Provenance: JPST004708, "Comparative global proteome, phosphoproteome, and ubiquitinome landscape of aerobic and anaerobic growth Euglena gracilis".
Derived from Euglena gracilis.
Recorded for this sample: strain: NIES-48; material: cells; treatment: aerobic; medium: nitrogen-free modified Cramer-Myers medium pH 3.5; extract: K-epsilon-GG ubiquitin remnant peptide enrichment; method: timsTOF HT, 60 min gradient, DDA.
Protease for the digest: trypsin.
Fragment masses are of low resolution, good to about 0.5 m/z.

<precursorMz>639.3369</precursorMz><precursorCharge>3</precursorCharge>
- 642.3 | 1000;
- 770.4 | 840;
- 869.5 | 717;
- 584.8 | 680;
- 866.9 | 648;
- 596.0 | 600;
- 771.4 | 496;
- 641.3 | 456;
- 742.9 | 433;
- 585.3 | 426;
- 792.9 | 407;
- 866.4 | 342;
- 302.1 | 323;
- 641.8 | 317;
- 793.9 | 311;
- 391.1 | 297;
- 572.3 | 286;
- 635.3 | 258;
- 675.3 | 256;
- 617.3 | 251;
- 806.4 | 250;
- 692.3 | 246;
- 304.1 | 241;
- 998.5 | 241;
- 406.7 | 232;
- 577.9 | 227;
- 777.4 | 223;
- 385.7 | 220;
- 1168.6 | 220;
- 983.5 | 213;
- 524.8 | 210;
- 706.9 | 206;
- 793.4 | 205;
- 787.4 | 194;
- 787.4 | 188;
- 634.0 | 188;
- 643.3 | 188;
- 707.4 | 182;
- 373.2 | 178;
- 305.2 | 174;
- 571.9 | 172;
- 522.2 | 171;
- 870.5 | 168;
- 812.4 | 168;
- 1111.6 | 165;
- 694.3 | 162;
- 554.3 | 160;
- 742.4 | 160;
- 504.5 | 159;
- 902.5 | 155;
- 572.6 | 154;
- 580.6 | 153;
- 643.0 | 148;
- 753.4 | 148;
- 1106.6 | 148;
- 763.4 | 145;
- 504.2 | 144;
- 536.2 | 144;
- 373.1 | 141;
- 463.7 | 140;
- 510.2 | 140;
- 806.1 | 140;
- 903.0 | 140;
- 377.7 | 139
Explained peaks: y3 +TGK at 305.2; y6 +SHI at 642.3; y7 +Q at 770.4; y7^2 at 385.7; y8 +V at 869.5; y9 +E at 998.5; y10 +L at 1111.6; y11 +G at 1168.6; y11^2 at 584.8; y12^2 +L at 641.3; y13^2 +M at 706.9; y14^2 +A at 742.9; y15^2 +T at 792.9; y16^2 +M(ox) at 866.9; y17^2 +A at 902.5; b5 at 504.2; b6 +M at 635.3; b10^2 at 524.8; b15^2 at 806.4; y7-NH3 at 753.4; b6-H2O at 617.3; b8-H2O at 787.4; a3 at 304.1; a8 at 777.4; y7 M+1 at 771.4; y8 M+1 at 870.5
Proposed peptide: LAM(ox)TAMLGLEVQSHITGK (weak, 50%); else LAM(ox)TAMLGLEVQSHLTGK (weak, 50%)
Mass alone cannot separate the I and L versions.